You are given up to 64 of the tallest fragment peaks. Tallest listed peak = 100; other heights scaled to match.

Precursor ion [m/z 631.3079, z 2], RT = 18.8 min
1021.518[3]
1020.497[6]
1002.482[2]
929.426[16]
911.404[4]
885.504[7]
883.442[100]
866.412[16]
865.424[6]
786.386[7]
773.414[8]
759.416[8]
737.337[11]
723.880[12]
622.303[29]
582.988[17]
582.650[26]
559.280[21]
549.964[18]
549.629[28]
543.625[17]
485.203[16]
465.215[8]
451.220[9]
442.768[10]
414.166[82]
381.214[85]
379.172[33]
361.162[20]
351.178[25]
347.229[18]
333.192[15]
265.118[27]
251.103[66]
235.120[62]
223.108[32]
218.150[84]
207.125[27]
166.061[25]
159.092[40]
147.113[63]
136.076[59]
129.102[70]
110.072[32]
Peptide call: GSPHPTTNHWK (99%)
Modifications: none
Elemental formula: C56H80N18O16
Mass error: +1.0 ppm
Matched intensity: 41%
Backbone bonds with an ion: 6 of 10
Source protein: Ubiquitin carboxyl-terminal hydrolase 30 (Usp30, Q3UN04)
Observed mass: 1260.601 Da
Order not shown by the fragments: G1-S2, T6-H9
Peak assignments: 147.113 is y1, 333.192 is y2, 786.386 is y6, 883.442 is y7, 1020.497 is y8, 559.280 is y9 2+, 379.172 is b4, 929.426 is b9, 465.215 is b9 2+, 129.102 is y1-H2O, 865.424 is y7-H2O, 866.412 is y7-NH3, 1002.482 is y8-H2O, 361.162 is b4-H2O, 911.404 is b9-H2O, 351.178 is a4, 622.303 is parent-H2O 2+, 737.337 is internal PTTNHW, 110.072 is imm. H, 159.092 is imm. W

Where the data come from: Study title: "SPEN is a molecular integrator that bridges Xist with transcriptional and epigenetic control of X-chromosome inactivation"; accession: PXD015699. Sample origin: Mus musculus. Recorded for this sample: material: nuclear extract; extract: GFP-trap immunoprecipitate. Enzyme: trypsin. Instrument: Q Exactive HF-X, HCD.